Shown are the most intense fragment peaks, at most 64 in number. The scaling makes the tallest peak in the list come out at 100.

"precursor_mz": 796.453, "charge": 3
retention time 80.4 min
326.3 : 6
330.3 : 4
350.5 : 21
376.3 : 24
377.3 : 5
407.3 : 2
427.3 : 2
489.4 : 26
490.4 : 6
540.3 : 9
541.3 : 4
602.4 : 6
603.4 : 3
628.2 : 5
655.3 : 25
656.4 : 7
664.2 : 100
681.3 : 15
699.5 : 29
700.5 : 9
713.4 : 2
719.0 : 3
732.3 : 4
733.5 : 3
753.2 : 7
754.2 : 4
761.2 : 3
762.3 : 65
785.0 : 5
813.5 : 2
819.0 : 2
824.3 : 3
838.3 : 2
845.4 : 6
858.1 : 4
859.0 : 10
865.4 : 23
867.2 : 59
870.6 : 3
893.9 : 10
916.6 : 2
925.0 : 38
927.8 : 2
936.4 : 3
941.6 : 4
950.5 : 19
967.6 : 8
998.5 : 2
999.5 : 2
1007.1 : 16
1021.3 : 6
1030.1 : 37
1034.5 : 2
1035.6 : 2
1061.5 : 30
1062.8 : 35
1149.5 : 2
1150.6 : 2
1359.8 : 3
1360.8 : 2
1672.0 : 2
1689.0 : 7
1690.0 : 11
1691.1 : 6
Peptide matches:
* SELPLDPLPVPTEEGNPLLK(+229.16) | highly likely, 90%
Formula: C106[13C]4H180N23[15N]O34; Bond coverage: 13 of 19; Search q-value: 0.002; Order not fixed by the main ion series: S1-L3, P7-L8, P11-E14
Explained peaks:
326.3 : 6 <n/a>
330.3 : 4 <b3>
350.5 : 21 <y4^2+>
376.3 : 24 <y1>
377.3 : 5 <y1 isotope>
407.3 : 2 <y5^2+>
427.3 : 2 <b4>
489.4 : 26 <y2>
490.4 : 6 <y2 isotope>
540.3 : 9 <b5>
541.3 : 4 <b5 isotope>
602.4 : 6 <y3>
603.4 : 3 <y3 isotope>
628.2 : 5 <n/a>
655.3 : 25 <b6>
656.4 : 7 <b6 isotope>
664.2 : 100 <y10^2+>
681.3 : 15 <n/a>
699.5 : 29 <y4>
700.5 : 9 <y4 isotope>
713.4 : 2 <y11^2+>
719.0 : 3 <n/a>
732.3 : 4 <n/a>
733.5 : 3 <n/a>
753.2 : 7 <n/a>
754.2 : 4 <n/a>
761.2 : 3 <n/a>
762.3 : 65 <y12^2+>
785.0 : 5 <n/a>
813.5 : 2 <y5>
819.0 : 2 <n/a>
824.3 : 3 <n/a>
838.3 : 2 <n/a>
845.4 : 6 <n/a>
858.1 : 4 <y14-H2O^2+>
859.0 : 10 <n/a>
865.4 : 23 <b8>
867.2 : 59 <y14^2+>
870.6 : 3 <y6>
893.9 : 10 <b17^2+>
916.6 : 2 <n/a>
925.0 : 38 <y15^2+>
927.8 : 2 <n/a>
936.4 : 3 <n/a>
941.6 : 4 <n/a>
950.5 : 19 <n/a>
967.6 : 8 <n/a>
998.5 : 2 <n/a>
999.5 : 2 <n/a>
1007.1 : 16 <n/a>
1021.3 : 6 <n/a>
1030.1 : 37 <y17^2+>
1034.5 : 2 <n/a>
1035.6 : 2 <n/a>
1061.5 : 30 <b10>
1062.8 : 35 <n/a>
1149.5 : 2 <n/a>
1150.6 : 2 <n/a>
1359.8 : 3 <n/a>
1360.8 : 2 <n/a>
1672.0 : 2 <n/a>
1689.0 : 7 <b16>
1690.0 : 11 <n/a>
1691.1 : 6 <n/a>

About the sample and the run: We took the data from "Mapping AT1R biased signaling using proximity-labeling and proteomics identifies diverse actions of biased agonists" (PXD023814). The specimen is from Homo sapiens. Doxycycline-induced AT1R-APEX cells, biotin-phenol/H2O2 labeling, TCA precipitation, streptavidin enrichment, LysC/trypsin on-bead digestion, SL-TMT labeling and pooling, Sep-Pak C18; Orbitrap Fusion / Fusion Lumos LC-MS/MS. The sample: material: cells (streptavidin-enriched proximity-labeled proteins); genotype: doxycycline-inducible AT1R-APEX overexpression; extract: biotin-streptavidin enrichment; method: TMT multiplexed labeling, Orbitrap. The digesting enzyme was trypsin. Note that fragmentation was by CID. Expect fragment mass errors of up to 0.5 m/z.